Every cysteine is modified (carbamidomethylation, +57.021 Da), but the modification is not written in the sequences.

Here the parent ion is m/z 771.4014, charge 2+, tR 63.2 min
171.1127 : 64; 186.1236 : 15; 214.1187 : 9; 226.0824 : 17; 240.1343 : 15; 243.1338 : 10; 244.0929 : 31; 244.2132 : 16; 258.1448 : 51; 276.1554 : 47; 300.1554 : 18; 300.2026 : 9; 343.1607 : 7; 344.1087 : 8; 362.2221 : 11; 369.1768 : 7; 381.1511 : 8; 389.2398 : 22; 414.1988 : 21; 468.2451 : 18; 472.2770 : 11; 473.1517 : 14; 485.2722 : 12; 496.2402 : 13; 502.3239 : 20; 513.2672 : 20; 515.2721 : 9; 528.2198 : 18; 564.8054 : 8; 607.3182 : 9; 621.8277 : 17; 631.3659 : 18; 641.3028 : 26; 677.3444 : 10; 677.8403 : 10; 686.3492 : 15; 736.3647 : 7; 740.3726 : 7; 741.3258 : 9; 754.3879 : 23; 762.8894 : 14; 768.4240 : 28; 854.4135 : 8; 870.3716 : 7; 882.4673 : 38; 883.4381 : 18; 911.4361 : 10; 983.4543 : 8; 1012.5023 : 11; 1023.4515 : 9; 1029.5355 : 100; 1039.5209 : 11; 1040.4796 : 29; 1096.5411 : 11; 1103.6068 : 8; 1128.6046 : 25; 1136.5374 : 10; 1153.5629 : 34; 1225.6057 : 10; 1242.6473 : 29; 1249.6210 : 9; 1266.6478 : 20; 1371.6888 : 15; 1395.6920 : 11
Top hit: GLENVFNHELIEK
Probability correct: 99%
Monoisotopic mass: 1540.7886 Da | Precursor error: -0.2 ppm | Intensity explained: 78% | Bond coverage: 11 of 12 | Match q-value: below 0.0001 | Source protein: Alpha-1,4 glucan phosphorylase (EHI_138380, C4M3I0) | Order taken from the database: G1-L2
Ion assignments:
1029.54 → y8
171.11 → b2
258.14 → y2-H2O
276.16 → y2
882.47 → y7
1153.56 → b10
244.09 → EN internal
1242.65 → y10
1040.48 → b9
768.42 → y6
1128.60 → y9
389.24 → y3
414.20 → b4
513.27 → b5
1266.65 → b11
502.32 → y4
883.44 → a8
631.37 → y5
300.16 → b3
528.22 → FNHE internal
226.08 → EN-H2O internal
621.83 → y10^2+
686.35 → y11^2+
186.12 → NV-CO internal
1371.69 → y11
762.89 → precursor-NH3^2+
496.24 → b5-NH3
485.27 → a5
1012.50 → y8-NH3
1395.69 → b12
243.13 → LE internal
1136.54 → b10-NH3
677.84 → y11-NH3^2+
677.34 → y11-H2O^2+
911.44 → b8
214.12 → NV internal
1249.62 → b11-NH3
1023.45 → b9-NH3
515.27 → y8^2+
381.15 → NHE internal
564.81 → y9^2+
343.16 → ENV internal

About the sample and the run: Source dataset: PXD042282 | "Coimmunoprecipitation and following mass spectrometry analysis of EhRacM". The sample was obtained from Entamoeba histolytica HM-1:IMSS. The digest was prepared with trypsin. The experiment used Orbitrap Fusion Lumos as its mass spectrometer.